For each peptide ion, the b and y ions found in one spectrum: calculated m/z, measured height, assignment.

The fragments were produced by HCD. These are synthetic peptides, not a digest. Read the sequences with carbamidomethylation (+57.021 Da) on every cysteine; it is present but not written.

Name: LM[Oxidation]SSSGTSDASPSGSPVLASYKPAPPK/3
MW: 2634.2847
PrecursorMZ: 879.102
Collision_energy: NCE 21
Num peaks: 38
244.17 3 y2
261.13 51 b2
341.22 13 y3
348.16 18 b3
435.19 12 b4
444.25 3 y8++
479.77 3 y9++
509.31 6 y5
522.22 9 b5
536.31 4 y10++
579.24 5 b6
634.37 21 y12++
637.40 3 y6
677.89 4 y13++
680.29 9 b7
706.40 4 y14++
767.32 5 b8
798.44 79 y16++
800.47 4 y7
841.96 40 y17++
877.48 33 y18++
882.35 10 b9
887.50 10 y8
934.99 33 y19++
953.39 10 b10
958.54 13 y9
978.51 53 y20++
1029.03 24 y21++
1040.42 14 b11
1057.54 45 y22++
1071.62 6 y10
1101.06 37 y23++
1144.57 21 y24++
1148.04 4 b24++
1188.09 100 y25++
1267.74 10 y12
1368.56 4 b15
1595.88 4 y16

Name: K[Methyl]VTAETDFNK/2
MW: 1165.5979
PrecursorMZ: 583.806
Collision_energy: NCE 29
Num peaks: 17
147.11 26 y1
242.19 6 b2
261.16 28 y2
343.23 6 b3
408.22 39 y3
414.27 4 b4
523.25 4 y4
543.31 18 b5
624.30 10 y5
644.36 7 b6
753.34 3 y6
759.39 100 b7
824.38 11 y7
906.46 45 b8
925.43 44 y8
1020.50 31 b9
1024.49 19 y9

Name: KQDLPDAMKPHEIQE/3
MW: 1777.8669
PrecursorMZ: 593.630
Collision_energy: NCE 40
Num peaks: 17
148.06 83 y1
257.16 34 b2
276.12 34 y2
372.19 55 b3
485.27 100 b4
518.25 7 y4
631.32 48 b11++
655.30 21 y5
695.84 17 b12++
697.35 48 b6
752.36 31 y6
768.39 24 b7
880.45 10 y7
899.43 17 b8
1027.52 7 b9
1082.53 3 y9
1294.61 7 y11

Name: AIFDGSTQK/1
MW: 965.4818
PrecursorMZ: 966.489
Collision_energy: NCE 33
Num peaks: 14
147.11 27 y1
185.13 36 b2
275.17 28 y2
332.20 14 b3
376.22 59 y3
447.22 8 b4
463.25 30 y4
504.25 16 b5
520.27 100 y5
591.28 10 b6
635.30 40 y6
692.33 4 b7
782.37 53 y7
895.45 4 y8

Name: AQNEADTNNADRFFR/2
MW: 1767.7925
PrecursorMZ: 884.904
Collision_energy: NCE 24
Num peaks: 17
175.12 17 y1
200.10 6 b2
314.15 4 b3
443.19 4 b4
469.26 7 y3
514.23 3 b5
570.78 100 y9++
625.36 45 y4
628.29 6 y10++
629.25 14 b6
663.81 16 y11++
785.36 8 y13++
849.38 7 y14++
1140.55 10 y9
1144.45 16 b11
1300.55 5 b12
1594.69 8 b14

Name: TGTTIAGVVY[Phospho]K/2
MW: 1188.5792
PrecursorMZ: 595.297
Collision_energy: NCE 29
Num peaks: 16
147.11 4 y1
159.08 8 b2
260.12 9 b3
361.17 7 b4
390.14 20 y2
415.21 2 y7++
474.26 4 b5
489.21 21 y3
545.29 1 b6
588.28 8 y4
645.30 60 y5
716.34 100 y6
829.42 32 y7
930.47 24 y8
1031.52 5 y9
1088.54 4 y10

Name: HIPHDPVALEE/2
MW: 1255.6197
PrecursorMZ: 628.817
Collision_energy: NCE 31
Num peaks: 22
148.06 10 y1
251.15 30 b2
277.10 12 y2
300.65 9 b5++
349.17 13 b6++
390.19 6 y3
398.71 41 b7++
434.23 100 b8++
461.22 2 y4
485.26 3 b4
490.77 26 b9++
555.29 16 b10++
600.29 18 b5
657.35 6 y6
697.34 1 b6
772.37 1 y7
796.41 10 b7
867.45 33 b8
980.53 16 b9
1006.48 15 y9
1109.57 3 b10
1119.57 2 y10

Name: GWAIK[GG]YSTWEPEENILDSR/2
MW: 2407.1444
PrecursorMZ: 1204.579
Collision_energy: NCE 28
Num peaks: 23
244.11 7 b2
262.15 25 y2
315.15 32 b3
377.18 6 y3
428.23 7 b4
490.26 8 y4
670.37 27 b5
717.39 8 y6
833.43 23 b6
846.43 7 y7
920.46 6 b7
990.97 21 y15++
1021.51 11 b8
1047.51 17 y16++
1072.53 100 y9
1083.03 9 y17++
1201.57 48 y10
1207.59 16 b9
1336.63 28 b10
1387.65 32 y11
1488.70 24 y12
1575.73 40 y13
1738.79 32 y14

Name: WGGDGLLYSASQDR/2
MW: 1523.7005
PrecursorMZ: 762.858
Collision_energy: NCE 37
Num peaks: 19
175.12 54 y1
244.11 10 b2
290.15 6 y2
301.13 7 b3
416.16 8 b4
418.20 6 y3
473.18 4 b5
505.24 18 y4
576.27 22 y5
586.26 7 b6
663.31 67 y6
699.35 2 b7
826.37 100 y7
939.45 79 y8
1052.54 11 y9
1109.56 31 y10
1224.59 6 y11
1281.61 11 y12
1338.63 22 y13

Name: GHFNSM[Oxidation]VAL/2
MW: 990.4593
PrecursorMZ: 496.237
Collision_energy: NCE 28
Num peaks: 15
132.10 29 y1
195.09 4 b2
203.14 40 y2
272.12 1 b5++
302.21 2 y3
342.16 5 b3
345.64 42 b6++
395.17 20 b7++
430.69 4 b8++
456.20 5 b4
543.23 14 b5
690.27 100 b6
789.33 83 b7
797.39 2 y7
860.37 24 b8